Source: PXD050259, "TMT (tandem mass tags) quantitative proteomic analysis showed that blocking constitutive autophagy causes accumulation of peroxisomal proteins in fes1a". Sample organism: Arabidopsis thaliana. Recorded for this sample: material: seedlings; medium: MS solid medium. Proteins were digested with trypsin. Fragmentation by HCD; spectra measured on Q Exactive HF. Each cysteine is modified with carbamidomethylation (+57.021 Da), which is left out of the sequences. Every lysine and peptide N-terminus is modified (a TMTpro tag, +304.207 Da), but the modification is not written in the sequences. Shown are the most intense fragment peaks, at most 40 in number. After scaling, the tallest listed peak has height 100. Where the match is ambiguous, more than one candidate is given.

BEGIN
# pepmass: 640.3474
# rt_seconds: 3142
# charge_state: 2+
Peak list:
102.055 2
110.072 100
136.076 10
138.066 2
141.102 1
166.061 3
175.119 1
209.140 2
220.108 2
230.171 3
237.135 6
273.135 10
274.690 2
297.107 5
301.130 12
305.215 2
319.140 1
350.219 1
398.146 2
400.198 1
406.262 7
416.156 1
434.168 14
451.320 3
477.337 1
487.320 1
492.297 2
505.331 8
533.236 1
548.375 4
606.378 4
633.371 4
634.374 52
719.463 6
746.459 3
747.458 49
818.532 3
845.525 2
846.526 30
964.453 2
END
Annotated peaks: 297.107 (y2); 434.168 (y3); 533.236 (y4); 406.262 (b1); 505.331 (b2); 634.374 (b3); 747.458 (b4); 846.526 (b5); 492.297 (b6²⁺); 416.156 (y3-H2O); 487.320 (b2-H2O); 477.337 (a2); 606.378 (a3); 719.463 (a4); 818.532 (a5); 209.140 (int(VH-CO)); 237.135 (int(VH)); 273.135 (int(HY-CO)); 301.130 (int(HY)); 350.219 (int(IVH)); 400.198 (int(VHY)); 102.055 (imm. E); 110.072 (imm. H); 136.076 (imm. Y); 305.215 (tag ion)
ID: TVEIVHYD (0.99)
Elemental formula: C52[13C]7H91N11[15N]2O18
Intensity explained: 91%
Cleavages seen: 6 of 7
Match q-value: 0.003
Cleavage: one end was not made by the enzyme